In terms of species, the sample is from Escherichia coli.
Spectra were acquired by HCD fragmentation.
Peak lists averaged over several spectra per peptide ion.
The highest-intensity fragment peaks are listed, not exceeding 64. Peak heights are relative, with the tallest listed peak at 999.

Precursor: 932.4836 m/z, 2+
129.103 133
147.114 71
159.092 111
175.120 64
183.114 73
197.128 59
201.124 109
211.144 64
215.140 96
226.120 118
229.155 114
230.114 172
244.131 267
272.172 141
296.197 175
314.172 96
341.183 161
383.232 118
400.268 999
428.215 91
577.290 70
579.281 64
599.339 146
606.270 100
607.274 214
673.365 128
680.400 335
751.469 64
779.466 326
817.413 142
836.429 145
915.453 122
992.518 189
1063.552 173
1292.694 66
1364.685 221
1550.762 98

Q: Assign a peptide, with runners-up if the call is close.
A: VTIWSDVAGVYSADPRK [99%]

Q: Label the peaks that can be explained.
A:
| m/z | ion |
|---|---|
| 129.103 | y1-H2O |
| 147.114 | y1 |
| 159.092 | imm W |
| 183.114 | b2-H2O |
| 197.128 | internal TI-H2O |
| 201.124 | b2 |
| 215.140 | internal TI |
| 296.197 | b3-H2O |
| 400.268 | y3 |
| 673.365 | y6 |
| 836.429 | y7 |
| 992.518 | y9 |
| 1063.552 | y10 |
| 1364.685 | y13 |
| 1550.762 | y14 |

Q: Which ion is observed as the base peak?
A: m/z 400.268 represents y3, namely the last 3 residues (PRK), charge 1+.

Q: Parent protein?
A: Bifunctional aspartokinase/homoserine dehydrogenase 2 (metL, P00562), residues 226 to 242.

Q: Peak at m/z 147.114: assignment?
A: m/z 147.114 is identified as y1, representing the last residue (K), charge 1+.

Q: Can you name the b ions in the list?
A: b2.